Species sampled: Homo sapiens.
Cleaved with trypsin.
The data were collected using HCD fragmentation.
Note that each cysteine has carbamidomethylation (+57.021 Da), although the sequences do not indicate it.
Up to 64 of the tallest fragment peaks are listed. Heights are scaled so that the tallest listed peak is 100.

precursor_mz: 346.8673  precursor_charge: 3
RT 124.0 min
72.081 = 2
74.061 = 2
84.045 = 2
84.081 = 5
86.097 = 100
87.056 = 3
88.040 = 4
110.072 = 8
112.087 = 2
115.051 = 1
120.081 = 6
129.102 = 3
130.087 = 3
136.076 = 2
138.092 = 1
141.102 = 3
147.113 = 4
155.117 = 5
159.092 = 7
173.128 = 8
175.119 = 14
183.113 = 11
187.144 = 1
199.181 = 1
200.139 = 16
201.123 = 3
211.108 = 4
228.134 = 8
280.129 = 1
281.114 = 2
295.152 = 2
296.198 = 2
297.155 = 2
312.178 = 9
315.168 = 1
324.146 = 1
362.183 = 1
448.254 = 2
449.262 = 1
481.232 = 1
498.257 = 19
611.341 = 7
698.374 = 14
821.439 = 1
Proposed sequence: LNLSIWHR
Estimated confidence: secure
Not ruled out: none found
Elemental formula: C48H75N15O11 | Calculated monoisotopic mass: 1037.5770 Da | Error: +2.9 ppm | Bonds covered: 6 of 7 | From protein: Synaptotagmin-like protein 2 (SYTL2, Q9HCH5) | Protein positions: 714-721 | Observed mass: 1037.580 Da | Order taken from the database: L1-N2
Fragment ions: Imm-L/I = 86.097 | Imm-N = 87.056 | Imm-H = 110.072 | Imm-R-NH3 = 112.087 | Imm-W = 159.092 | internal-LS-CO = 173.128 | y1 = 175.119 | internal-LS-H2O = 183.113 | a2 = 200.139 | internal-LS = 201.123 | b2-NH3 = 211.108 | b2 = 228.134 | y2-NH3 = 295.152 | internal-NLS-H2O = 297.155 | y2 = 312.178 | internal-NLS = 315.168 | internal-WH = 324.146 | y3-NH3 = 481.232 | y3 = 498.257 | y4 = 611.341 | y5 = 698.374